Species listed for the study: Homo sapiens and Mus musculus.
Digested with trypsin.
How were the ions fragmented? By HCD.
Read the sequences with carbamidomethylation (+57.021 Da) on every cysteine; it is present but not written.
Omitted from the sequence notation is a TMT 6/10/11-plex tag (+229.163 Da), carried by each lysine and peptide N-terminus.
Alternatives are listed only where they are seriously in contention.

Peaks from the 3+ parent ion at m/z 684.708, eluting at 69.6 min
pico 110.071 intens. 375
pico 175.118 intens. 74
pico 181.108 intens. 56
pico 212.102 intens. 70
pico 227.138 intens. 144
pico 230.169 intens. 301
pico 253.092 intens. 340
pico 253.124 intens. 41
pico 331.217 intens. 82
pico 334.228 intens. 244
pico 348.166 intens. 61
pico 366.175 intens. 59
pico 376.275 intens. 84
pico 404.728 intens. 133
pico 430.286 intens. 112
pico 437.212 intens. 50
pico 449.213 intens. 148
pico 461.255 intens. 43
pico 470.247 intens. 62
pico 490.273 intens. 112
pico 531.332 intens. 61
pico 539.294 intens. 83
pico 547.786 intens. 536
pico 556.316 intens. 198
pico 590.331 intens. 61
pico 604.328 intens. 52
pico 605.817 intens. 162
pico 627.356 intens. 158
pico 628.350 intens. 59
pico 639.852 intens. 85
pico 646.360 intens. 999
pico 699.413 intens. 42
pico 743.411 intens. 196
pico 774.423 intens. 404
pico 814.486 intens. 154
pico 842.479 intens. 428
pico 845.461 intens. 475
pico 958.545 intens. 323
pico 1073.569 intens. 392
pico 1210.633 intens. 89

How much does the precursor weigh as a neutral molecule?
Taking the proton mass 1.00728 off the m/z and then multiplying by 3 gives 2051.102 Da.

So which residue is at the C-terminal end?
R (arginine).

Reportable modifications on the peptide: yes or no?
No.

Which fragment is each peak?
175.12 is y1; 556.32 is y5; 627.36 is y6; 774.42 is y7; 845.46 is y8; 958.55 is y9; 1073.57 is y10; 1210.63 is y11; 605.82 is y11²⁺; 331.22 is b1; 430.29 is b2; 531.33 is b3; 646.36 is b4; 743.41 is b5; 842.48 is b6; 490.27 is b7²⁺; 547.79 is b8²⁺; 604.33 is b9²⁺; 639.85 is b10²⁺; 539.29 is y5-NH3; 628.35 is b4-H2O; 814.49 is a6; 212.10 is internal-PN; 253.09 is internal-HD; 366.18 is internal-HDI; 437.21 is internal-HDIA; 449.21 is internal-DPVH; 110.07 is immonium H; 230.17 is whole tag

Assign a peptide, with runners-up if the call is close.
TVTDPVHDIAFAPNLGR (99%)

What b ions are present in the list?
b1, b2, b3, b4, b5, b6, b7, b8, b9 and b10.

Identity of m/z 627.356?
Assignment for m/z 627.356: y6, i.e. the last 6 residues (APNLGR), charge 1+.